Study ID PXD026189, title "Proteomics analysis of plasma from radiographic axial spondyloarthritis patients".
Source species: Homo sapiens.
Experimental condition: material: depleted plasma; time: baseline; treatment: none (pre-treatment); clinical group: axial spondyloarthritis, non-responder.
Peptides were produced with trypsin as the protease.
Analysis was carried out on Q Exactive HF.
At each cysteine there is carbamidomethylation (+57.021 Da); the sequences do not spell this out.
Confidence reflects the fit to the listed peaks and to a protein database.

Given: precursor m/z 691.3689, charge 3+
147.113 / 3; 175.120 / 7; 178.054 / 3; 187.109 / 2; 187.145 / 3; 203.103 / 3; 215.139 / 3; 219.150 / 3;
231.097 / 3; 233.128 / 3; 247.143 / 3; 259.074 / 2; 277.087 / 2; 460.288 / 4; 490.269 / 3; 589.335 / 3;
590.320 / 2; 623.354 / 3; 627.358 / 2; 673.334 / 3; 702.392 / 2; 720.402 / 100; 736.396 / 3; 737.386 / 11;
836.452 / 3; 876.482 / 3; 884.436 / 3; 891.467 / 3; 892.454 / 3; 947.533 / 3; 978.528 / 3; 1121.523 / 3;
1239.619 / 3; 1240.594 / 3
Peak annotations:
  175.12 y_1 +R
  460.29 y_4 +SVV
  623.35 y_5 +Y
  720.40 y_6 +P
  947.53 y_8 +NI
  247.14 b_2 +VF
  490.27 b_4 +KD
  589.34 b_5 +V
  736.40 b_6 +F
  978.53 b_8 +LE
  1239.62 b_10 +M(+15.99)N
  702.39 y_6-H2O
  219.15 a_2
  187.11 internal SV
  259.07 internal EM(+15.99)-H2O
  277.09 internal EM(+15.99)
Ranked matches: {"VFKDVFLEM(+15.99)NIPYSVVR": 0.99}
Precursor mass error: +1.8 ppm
Intensity explained: 71%
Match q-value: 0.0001
Protein: Complement C5 (C5, P01031)
Residues: 819-835
Precursor neutral mass: 2071.085 Da
Order not shown by the fragments: V1-F2, K3-D4, L7-E8, S14-V16